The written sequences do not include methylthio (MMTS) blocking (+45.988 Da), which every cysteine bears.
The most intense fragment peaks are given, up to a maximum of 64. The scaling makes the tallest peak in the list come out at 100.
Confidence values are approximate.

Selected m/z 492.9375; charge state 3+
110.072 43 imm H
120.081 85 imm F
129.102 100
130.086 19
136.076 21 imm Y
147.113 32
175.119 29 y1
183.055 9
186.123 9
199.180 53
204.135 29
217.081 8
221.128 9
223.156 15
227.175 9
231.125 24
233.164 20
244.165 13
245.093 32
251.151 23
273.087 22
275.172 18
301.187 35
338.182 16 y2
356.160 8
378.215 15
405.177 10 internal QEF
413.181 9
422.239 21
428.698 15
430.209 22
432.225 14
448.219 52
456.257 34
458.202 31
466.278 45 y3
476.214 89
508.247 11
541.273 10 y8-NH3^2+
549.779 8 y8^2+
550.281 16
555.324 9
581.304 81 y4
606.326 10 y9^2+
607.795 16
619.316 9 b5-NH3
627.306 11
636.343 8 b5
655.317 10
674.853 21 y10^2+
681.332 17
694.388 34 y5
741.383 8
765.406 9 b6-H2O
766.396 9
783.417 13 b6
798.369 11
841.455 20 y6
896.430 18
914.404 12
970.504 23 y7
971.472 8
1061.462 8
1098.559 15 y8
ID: KHLQEFIDKYR - 0.99
PTMs: none | Calculated mass: 1475.7885 Da | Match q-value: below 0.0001 | Source protein: Protein GCN20 (GCN20, P43535) | Protein's organism: Saccharomyces cerevisiae | Neutral mass: 1475.791 Da

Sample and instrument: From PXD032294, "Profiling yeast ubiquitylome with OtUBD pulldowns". The sample was obtained from Saccharomyces cerevisiae. Sample details: material: whole cell lysate, affinity pulldown eluate; medium: YPD; time: mid-exponential phase. Proteolytic enzyme: trypsin. Instrument = Q Exactive.